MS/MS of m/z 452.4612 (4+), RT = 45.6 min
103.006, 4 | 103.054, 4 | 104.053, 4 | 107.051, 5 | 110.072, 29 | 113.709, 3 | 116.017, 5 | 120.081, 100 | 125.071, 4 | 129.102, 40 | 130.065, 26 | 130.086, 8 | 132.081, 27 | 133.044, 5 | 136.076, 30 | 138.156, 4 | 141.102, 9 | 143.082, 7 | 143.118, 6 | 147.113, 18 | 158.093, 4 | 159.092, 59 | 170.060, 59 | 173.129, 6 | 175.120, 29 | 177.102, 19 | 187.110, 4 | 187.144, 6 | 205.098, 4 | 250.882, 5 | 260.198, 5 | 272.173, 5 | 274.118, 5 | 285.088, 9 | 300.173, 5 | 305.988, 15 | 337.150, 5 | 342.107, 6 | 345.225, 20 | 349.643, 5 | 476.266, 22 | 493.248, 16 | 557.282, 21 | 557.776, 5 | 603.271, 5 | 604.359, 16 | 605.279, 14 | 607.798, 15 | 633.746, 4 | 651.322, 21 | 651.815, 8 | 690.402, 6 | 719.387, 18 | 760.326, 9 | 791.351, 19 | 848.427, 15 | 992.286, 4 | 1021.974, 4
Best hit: WDGFSTGAHEDKMGIR
Posterior probability: 99%
Not ruled out: none
Mods: none
Chemical formula: C78H115N23O25S
Calculated mass: 1805.8155 Da
Mass error: +0.1 ppm
Share of listed intensity explained: 51%
Bond coverage: 11 of 15
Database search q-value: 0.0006
Source protein: Acyl-CoA dehydrogenase, short-chain specific (acdB, Q188I5)
Taxon: Clostridioides difficile
Observed mass: 1805.816 Da
Residues the ladder does not order: W1-F4, G7-A8
Peak assignments: y1 (175.120) | y3 (345.225) | y4 (476.266) | y5 (604.359) | y6 (719.387) | y7 (848.427) | y8++ (493.248) | y10++ (557.282) | y11++ (607.798) | y12++ (651.322) | b14++ (760.326) | y1-NH3 (158.093) | a2 (274.118) | int(GF-CO) (177.102) | int(GF) (205.098) | immonium M (104.053) | immonium H (110.072) | immonium F (120.081) | immonium W (159.092)

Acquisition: The sample under study is from Clostridioides difficile 630. The sample: strain: 630; material: spores; extract: total spore proteins, urea 8 M. Proteins were digested with trypsin. The spectra come from Q Exactive HF, and fragmentation was by HCD.